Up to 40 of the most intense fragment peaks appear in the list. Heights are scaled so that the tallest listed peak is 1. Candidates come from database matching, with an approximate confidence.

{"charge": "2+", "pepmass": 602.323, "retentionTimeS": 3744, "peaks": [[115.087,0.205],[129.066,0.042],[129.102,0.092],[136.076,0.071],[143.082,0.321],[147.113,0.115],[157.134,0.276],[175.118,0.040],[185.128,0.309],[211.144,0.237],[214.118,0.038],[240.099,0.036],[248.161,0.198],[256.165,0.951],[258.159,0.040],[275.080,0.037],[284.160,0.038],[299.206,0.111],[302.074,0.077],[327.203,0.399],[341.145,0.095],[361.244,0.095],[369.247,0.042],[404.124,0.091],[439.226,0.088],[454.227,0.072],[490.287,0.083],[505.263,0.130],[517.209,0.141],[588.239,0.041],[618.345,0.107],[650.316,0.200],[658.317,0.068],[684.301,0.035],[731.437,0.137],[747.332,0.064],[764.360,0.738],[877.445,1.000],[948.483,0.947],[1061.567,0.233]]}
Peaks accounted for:
m/z 877.445: y7
m/z 256.165: b3
m/z 948.483: y8
m/z 764.360: y6
m/z 327.203: b4
m/z 143.082: b2
m/z 185.128: int. AL
m/z 157.134: int. AL-CO
m/z 1061.567: y9
m/z 115.087: a2
m/z 650.316: y5
m/z 248.161: y2
m/z 517.209: int. LNC(cam)E
m/z 147.113: y1
m/z 299.206: a4
m/z 361.244: y3
m/z 129.102: y1-H2O
m/z 404.124: int. NC(cam)E
m/z 439.226: y7 2+
m/z 490.287: y4
m/z 747.332: y6-NH3
m/z 369.247: int. ALAL
m/z 275.080: int. NC(cam)
Call: AALALNC(cam)EITK
Estimated confidence: 99%
Theoretical neutral mass: 1202.6329 Da
Explained intensity: 84%
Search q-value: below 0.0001
Taxon: Liquorilactobacillus hordei
Observed mass: 1202.631 Da
Stretches of unproven order: none

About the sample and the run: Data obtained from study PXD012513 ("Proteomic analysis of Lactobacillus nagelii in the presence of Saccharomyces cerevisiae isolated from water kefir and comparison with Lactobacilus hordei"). Experimental condition: organism: Liquorilactobacillus hordei; strain: TMW 1.1822; material: whole culture cells; treatment: none (single culture); time: 10 hour; medium: water kefir medium. Protease used: trypsin. How were the spectra acquired? On Q Exactive HF, using HCD.